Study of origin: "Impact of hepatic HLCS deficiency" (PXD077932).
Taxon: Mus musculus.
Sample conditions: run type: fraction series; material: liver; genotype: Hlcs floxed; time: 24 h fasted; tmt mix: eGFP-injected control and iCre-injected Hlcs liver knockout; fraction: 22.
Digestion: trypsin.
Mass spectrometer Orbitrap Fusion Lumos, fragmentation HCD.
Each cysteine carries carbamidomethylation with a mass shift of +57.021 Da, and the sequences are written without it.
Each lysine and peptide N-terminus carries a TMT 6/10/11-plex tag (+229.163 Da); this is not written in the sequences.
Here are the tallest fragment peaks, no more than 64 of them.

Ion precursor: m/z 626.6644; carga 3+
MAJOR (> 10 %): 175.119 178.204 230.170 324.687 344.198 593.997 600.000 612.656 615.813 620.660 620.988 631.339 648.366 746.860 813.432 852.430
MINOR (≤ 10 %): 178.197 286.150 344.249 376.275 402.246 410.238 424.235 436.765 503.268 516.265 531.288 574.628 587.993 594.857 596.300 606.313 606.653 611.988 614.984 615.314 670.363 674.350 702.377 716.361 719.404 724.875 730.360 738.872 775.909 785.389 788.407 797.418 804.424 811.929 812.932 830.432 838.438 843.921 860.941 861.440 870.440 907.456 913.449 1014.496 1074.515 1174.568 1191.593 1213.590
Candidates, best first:
1) RFDAQTGADREVQR, 99%
Precursor error: +0.4 ppm | Explained intensity: 60% | Cleavages seen: 10 of 13 | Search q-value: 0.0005 | Species: Mus musculus | Residues whose order the peaks leave open: F2-D3, T6-G7, A8-D9
Annotated peaks: 620.99 [parent-NH3³⁺], 615.81 [y11²⁺], 175.12 [y1], 230.17 [cleaved tag], 344.20 [y5²⁺], 324.69 [b3²⁺], 620.66 [parent-H2O³⁺], 852.43 [b13²⁺], 648.37 [b3], 746.86 [y13²⁺], 631.34 [b3-NH3], 1191.59 [b9], 913.45 [y8-NH3], 1014.50 [y9-NH3], 531.29 [y4], 702.38 [b4-NH3], 402.25 [y3], 730.36 [b11-NH3²⁺], 596.30 [b9²⁺], 738.87 [b11²⁺], 719.40 [b4], 843.92 [b13-NH3²⁺], 788.41 [b12²⁺], 785.39 [y6-NH3], 1213.59 [y11-NH3], 830.43 [b5-NH3], 424.24 [b5²⁺], 503.27 [b7²⁺], 674.35 [b10²⁺], 516.27 [y9²⁺], 1174.57 [b9-NH3], 670.36 [y5-NH3], 286.15 [y2-NH3]